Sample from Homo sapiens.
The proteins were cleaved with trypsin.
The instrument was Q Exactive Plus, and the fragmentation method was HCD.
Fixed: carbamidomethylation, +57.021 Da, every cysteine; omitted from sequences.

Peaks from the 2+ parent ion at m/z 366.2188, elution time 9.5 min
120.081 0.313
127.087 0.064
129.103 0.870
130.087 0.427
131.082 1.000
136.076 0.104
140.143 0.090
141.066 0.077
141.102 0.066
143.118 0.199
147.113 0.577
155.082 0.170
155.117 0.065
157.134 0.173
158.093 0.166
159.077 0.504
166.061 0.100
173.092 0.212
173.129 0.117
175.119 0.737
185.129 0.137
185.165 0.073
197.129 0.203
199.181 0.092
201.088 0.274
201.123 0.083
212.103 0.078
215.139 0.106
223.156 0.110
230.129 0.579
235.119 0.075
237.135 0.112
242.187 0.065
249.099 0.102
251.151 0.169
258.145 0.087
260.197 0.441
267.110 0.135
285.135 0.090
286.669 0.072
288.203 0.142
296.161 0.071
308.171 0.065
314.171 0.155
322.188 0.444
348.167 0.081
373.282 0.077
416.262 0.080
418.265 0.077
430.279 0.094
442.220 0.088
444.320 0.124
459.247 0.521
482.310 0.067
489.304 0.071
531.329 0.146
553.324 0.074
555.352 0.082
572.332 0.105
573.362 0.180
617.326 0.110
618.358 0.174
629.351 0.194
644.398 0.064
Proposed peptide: SAEAILK (50%) or SAEALLK (50%)
Mass alone cannot separate the I and L versions.
Peak labels under the best match:
m/z 147.113: y1
m/z 260.197: y2
m/z 373.282: y3
m/z 444.320: y4
m/z 573.362: y5
m/z 644.398: y6
m/z 159.077: b2
m/z 129.103: y1-18
m/z 130.087: y1-17
m/z 242.187: y2-18
m/z 555.352: y5-18
m/z 141.066: b2-18
m/z 131.082: a2
m/z 296.161: int. EAI-18
m/z 314.171: int. EAI